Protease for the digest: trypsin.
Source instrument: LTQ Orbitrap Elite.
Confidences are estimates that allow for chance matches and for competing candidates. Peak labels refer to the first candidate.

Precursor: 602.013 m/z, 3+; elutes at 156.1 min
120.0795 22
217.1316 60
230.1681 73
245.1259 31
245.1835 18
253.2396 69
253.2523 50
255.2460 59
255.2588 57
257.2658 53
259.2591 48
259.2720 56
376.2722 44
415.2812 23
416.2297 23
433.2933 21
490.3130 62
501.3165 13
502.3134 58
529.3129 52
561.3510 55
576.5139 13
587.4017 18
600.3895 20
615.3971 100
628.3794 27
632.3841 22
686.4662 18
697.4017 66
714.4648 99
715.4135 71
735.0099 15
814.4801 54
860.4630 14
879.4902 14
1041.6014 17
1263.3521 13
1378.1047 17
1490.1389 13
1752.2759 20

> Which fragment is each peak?
230.17: intact tag | 715.41: b5 | 697.40: b5-H2O | 490.31: y3 | 561.35: y4 | 814.48: b6 | 529.31: b3 | 376.27: y1 | 628.38: b4 | 416.23: b2 | 415.28: y2-H2O | 632.38: y5 | 433.29: y2 | 600.39: a4 | 1041.60: b8 | 501.32: a3

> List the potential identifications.
(tmt)-GELVSVLNMAAGGK(tmt) [0.99]

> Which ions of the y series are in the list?
y1, y2, y3, y4 and y5.